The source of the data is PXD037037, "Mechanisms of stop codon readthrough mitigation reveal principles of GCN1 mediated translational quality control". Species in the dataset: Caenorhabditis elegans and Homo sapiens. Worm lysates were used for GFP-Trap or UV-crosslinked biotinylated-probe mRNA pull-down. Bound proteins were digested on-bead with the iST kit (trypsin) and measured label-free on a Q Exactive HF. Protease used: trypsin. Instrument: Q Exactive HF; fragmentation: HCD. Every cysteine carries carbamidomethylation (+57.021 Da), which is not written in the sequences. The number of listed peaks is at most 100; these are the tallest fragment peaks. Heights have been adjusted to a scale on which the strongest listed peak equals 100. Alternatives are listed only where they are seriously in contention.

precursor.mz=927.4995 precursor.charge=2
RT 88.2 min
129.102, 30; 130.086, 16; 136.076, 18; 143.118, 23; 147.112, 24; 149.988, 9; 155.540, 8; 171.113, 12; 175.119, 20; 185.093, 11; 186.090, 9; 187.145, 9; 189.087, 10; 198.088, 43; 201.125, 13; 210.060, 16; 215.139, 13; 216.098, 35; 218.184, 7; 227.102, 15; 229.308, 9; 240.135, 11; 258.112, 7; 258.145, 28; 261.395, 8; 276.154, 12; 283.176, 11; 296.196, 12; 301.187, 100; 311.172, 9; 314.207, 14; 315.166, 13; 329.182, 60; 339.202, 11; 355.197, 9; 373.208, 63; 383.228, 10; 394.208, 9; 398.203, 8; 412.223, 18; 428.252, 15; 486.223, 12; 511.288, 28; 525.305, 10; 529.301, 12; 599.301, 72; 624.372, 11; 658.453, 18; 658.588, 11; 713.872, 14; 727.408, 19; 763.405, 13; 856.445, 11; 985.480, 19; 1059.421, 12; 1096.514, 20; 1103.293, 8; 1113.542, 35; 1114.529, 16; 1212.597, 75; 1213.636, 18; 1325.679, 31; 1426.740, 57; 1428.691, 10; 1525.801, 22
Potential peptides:
* ASGIVTIVQEEKPEPEK - 99%
Modifications: none | Chemical formula: C81H136N20O29 | Calculated mass: 1852.9782 Da | Error: +3.4 ppm | Share of listed intensity explained: 75% | Bonds covered: 13 of 16 | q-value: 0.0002 | Source protein: RNA helicase (ddx-46, Q965K2) | Organism: Caenorhabditis elegans
Peak annotations: y1-H2O 129.102 | y1-NH3 130.086 | int GI-CO 143.118 | y1 147.112 | int GI 171.113 | int TI-CO 187.145 | b3-H2O 198.088 | int VT 201.125 | int TI 215.139 | b3 216.098 | int PE 227.102 | y2-H2O 258.145 | y2 276.154 | int IVT-H2O 296.196 | a4 301.187 | b4-H2O 311.172 | int IVT 314.207 | b4 329.182 | y3-H2O 355.197 | y3 373.208 | b5 428.252 | b6-H2O 511.288 | b6 529.301 | y5 599.301 | b7-H2O 624.372 | y12^2+ 713.872 | y6 727.408 | y13^2+ 763.405 | y7 856.445 | y8 985.480 | y9-NH3 1096.514 | y9 1113.542 | y10 1212.597 | y11 1325.679 | y12 1426.740 | y13 1525.801